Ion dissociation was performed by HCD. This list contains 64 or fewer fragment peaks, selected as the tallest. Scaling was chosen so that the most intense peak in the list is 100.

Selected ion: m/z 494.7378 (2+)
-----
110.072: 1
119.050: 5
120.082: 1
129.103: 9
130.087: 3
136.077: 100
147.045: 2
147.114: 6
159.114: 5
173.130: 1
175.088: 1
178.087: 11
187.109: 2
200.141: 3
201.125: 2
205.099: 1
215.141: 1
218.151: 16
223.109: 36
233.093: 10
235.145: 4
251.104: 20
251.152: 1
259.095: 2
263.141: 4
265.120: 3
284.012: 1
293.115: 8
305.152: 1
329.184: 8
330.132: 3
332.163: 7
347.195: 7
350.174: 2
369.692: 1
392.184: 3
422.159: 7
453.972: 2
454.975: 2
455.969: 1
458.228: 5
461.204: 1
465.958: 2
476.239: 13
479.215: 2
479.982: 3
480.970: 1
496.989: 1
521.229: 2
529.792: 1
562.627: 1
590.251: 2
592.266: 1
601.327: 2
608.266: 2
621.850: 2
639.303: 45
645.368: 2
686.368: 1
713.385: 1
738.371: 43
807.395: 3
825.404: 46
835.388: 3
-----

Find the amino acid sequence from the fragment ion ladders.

The precursor sits at m/z 494.7378 with charge 2+, so the neutral mass is 987.461 Da.

Series: y; read from: C-terminus; start: water plus a proton (19.018):
y1 147.114: +128.096 = K
y2 218.151: +71.037 = A
y3 347.195: +129.044 = E
y4 476.239: +129.044 = E
y5 639.303: +163.064 = Y
y6 738.371: +99.068 = V
y7 825.404: +87.033 = S
The last y ion falls 163.06 short of MH+, which corresponds to Y

b ladder (N-terminus first), start = proton (1.007):
b2 251.104: +250.097 = perhaps S + Y (order unknown)
b3 350.174: +99.070 = V

Assigned peptide YSVYEEAK, theoretical mass 987.455 Da.

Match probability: 99%
Ion assignments: y1-H2O at 129.103 | y1-NH3 at 130.087 | Imm-Y at 136.077 | y1 at 147.114 | SV-CO internal at 159.114 | SV internal at 187.109 | y2-H2O at 200.141 | y2-NH3 at 201.125 | y2 at 218.151 | a2 at 223.109 | b2-H2O at 233.093 | VY-CO internal at 235.145 | b2 at 251.104 | EE internal at 259.095 | VY internal at 263.141 | YE-CO internal at 265.120 | YE internal at 293.115 | y3-H2O at 329.184 | EEA internal at 330.132 | b3-H2O at 332.163 | y3 at 347.195 | b3 at 350.174 | y6²⁺ at 369.692 | VYE internal at 392.184 | YEE internal at 422.159 | y4-H2O at 458.228 | y4 at 476.239 | SVYE internal at 479.215 | VYEE internal at 521.229 | y5 at 639.303 | y6 at 738.371 | y7-H2O at 807.395 | y7 at 825.404